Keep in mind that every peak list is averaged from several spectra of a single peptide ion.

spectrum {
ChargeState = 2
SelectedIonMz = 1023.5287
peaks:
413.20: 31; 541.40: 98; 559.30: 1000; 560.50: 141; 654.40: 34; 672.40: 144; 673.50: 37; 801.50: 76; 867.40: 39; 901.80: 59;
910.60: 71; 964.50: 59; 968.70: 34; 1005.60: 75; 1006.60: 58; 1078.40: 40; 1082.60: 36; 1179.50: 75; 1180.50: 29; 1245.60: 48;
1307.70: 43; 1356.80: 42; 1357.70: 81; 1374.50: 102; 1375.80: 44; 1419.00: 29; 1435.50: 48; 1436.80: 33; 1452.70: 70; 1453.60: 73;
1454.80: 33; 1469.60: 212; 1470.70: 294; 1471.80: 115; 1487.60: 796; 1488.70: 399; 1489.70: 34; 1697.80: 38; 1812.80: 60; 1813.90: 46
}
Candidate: LLQQQQQTNYEIPLDSK (prob. 99%)
Theoretical neutral mass: 2045.0429 Da | Matched intensity: 85%
Ions assigned: 541.40 [y5-H2O], 559.30 [y5], 672.40 [y6], 673.50 [y6 isotope], 801.50 [y7], 867.40 [b7], 910.60 [y15(2+)], 964.50 [y8], 968.70 [b8], 1078.40 [y9], 1082.60 [b9], 1179.50 [y10], 1180.50 [y10 isotope], 1245.60 [b10], 1307.70 [y11], 1356.80 [b11-H2O], 1357.70 [b11-NH3], 1374.50 [b11], 1435.50 [y12], 1469.60 [b12-H2O], 1470.70 [b12-NH3], 1471.80 [b12-NH3 isotope], 1487.60 [b12], 1488.70 [b12 isotope], 1697.80 [b14], 1812.80 [b15], 1813.90 [b15 isotope]

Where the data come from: The biological source of the sample is Schizosaccharomyces pombe. Spectra were acquired by CID fragmentation. Low-resolution MS/MS; allow 0.5 m/z on fragment masses.